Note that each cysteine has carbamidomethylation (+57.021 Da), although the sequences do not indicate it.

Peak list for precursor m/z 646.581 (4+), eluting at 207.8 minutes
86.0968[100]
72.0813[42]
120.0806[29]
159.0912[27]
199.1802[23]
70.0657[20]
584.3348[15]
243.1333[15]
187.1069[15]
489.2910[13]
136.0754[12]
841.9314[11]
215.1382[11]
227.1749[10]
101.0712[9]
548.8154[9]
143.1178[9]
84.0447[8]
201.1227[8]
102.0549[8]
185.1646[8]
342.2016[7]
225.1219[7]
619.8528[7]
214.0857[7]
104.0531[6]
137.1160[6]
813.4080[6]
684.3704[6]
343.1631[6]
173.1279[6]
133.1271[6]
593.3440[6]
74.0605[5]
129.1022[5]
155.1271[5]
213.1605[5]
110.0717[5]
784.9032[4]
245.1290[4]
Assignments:
548.82  y10^2+
584.33  y11^2+ +A
619.85  y12^2+ +A
684.37  y13^2+ +E
784.90  y16^2+ +GGS
813.41  y17^2+ +G
841.93  y18^2+ +G
143.12  a2
185.16  internal-LV-CO
213.16  internal-LV
245.13  internal-PF
70.07  Imm-P
72.08  Imm-V
84.04  Imm-E-H2O
86.10  Imm-L/I
101.07  Imm-Q
102.05  Imm-E
120.08  Imm-F
159.09  Imm-W
Candidate sequences:
* GLWPFASAAGGGGSEAAGAEQALVRPR 90%
Intensity explained: 64%; Protein match: Tumor suppressor candidate 2 (TUSC2, O75896); Position in protein: 10-36; Species: Homo sapiens; Order taken from the database: G1-A9, G12-S14, G18-R27

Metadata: The sample under study is from Homo sapiens. Conditions of this sample: strain: U2OS; material: cells; method: SILAC labelling, Q Exactive. Cleavage enzyme: trypsin. The fragments were produced by HCD.